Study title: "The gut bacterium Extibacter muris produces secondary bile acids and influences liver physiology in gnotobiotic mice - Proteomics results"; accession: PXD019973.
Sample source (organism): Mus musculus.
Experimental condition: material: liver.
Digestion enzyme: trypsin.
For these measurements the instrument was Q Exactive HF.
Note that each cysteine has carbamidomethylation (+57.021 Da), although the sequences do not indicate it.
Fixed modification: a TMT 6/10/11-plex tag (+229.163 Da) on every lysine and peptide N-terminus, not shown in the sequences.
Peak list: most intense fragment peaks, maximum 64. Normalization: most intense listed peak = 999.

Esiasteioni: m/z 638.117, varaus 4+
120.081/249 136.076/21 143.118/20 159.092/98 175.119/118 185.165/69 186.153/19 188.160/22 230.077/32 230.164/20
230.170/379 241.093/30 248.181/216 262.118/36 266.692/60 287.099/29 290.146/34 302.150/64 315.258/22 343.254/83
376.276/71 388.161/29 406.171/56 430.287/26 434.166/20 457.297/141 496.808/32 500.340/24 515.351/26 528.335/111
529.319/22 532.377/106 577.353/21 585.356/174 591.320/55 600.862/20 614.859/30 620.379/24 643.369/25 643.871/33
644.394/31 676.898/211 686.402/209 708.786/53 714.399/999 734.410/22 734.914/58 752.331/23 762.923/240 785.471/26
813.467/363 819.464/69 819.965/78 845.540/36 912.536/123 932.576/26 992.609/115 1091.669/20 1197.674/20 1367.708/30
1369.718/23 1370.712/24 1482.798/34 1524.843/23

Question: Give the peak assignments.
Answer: 175.119 (y1 +R), 532.377 (y2 +K), 266.692 (y2^2), 845.540 (y5 +ALE), 992.609 (y6 +F), 496.808 (y6^2), 1091.669 (y7 +V), 676.898 (y10^2 +GGF), 734.410 (y11^2 +D), 1524.843 (y12 +G), 762.923 (y12^2), 819.464 (y13^2 +I), 343.254 (b1 +L), 457.297 (b2 +N), 528.335 (b3 +A), 585.356 (b4 +G), 714.399 (b5 +E), 813.467 (b6 +V), 912.536 (b7 +V), 1197.674 (b10 +IGD), 515.351 (y2-NH3), 644.394 (y3-NH3), 315.258 (a1), 500.340 (a3), 686.402 (a5), 785.471 (a6), 230.077 (int. GDG), 262.118 (int. GGF), 287.099 (int. GDGG), 120.081 (imm. F), 230.170 (intact tag), 819.965 (y13^2+i)

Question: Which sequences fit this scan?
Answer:
#1 LNAGEVVIGDGGFVFALEKR | almost certain